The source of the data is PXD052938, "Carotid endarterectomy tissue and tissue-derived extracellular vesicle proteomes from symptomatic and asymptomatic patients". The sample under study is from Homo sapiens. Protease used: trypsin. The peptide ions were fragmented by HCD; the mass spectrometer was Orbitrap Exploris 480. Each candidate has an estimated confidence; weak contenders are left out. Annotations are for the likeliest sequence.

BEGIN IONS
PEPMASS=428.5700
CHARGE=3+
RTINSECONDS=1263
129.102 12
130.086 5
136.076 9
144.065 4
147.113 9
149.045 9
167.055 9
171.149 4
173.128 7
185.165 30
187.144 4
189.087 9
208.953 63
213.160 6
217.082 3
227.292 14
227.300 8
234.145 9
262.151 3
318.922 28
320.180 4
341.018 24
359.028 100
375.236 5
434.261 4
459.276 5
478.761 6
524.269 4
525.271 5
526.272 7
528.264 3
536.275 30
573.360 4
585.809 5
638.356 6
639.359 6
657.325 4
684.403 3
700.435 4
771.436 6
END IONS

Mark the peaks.
129.102 y1-H2O, 130.086 y1-NH3, 147.113 y1, 185.165 a2, 213.160 b2, 234.145 y2, 434.261 y4, 478.761 y9++, 536.275 y10++, 585.809 y11++, 684.403 y6, 771.436 y7

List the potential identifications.
LVN(+0.98)GQSHISLSK, probability 0.98

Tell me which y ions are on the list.
y1, y2, y4, y6, y7, y9, y10 and y11.

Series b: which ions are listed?
b2.

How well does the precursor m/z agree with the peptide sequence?
The mass error is 0.0 ppm, as the calculated m/z is 428.5700.

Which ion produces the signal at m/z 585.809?
For m/z 585.809, the assignment is y11++: the last 11 residues (VNGQSHISLSK), charge 2+.